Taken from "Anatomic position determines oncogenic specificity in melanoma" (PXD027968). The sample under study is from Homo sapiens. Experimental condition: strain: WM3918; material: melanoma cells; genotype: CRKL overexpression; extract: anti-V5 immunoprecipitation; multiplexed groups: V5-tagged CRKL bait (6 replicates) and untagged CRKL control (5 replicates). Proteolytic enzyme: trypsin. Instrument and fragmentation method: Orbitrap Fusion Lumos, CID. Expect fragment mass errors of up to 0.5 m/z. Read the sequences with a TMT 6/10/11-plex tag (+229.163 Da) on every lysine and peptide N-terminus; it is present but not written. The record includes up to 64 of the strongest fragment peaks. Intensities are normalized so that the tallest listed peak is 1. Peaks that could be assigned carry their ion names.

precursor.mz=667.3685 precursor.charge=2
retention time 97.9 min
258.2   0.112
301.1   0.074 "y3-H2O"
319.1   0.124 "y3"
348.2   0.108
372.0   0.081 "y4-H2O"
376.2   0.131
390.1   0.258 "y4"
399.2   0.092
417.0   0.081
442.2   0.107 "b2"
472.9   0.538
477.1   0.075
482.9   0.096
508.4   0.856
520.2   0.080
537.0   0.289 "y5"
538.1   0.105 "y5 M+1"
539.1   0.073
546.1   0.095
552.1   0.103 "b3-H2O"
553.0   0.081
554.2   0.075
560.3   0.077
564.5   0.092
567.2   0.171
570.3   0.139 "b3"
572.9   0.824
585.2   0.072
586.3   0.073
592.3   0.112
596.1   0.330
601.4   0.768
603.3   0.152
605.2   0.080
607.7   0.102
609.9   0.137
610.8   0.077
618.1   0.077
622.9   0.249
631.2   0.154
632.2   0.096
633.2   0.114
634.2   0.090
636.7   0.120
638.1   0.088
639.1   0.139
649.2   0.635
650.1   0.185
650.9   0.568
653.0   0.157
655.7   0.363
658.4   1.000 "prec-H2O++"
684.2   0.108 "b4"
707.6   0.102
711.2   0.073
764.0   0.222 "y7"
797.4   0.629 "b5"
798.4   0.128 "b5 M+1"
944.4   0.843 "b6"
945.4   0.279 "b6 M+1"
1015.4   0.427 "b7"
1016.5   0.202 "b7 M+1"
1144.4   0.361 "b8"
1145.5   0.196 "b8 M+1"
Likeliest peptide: LVQNLFAEGN
Conf.: 99%
Competing matches: -
Theoretical neutral mass: 1332.7241 Da
Precursor error: -1.2 ppm
Cleavages seen: 7 of 9
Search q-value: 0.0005
Specificity: one end was not made by the enzyme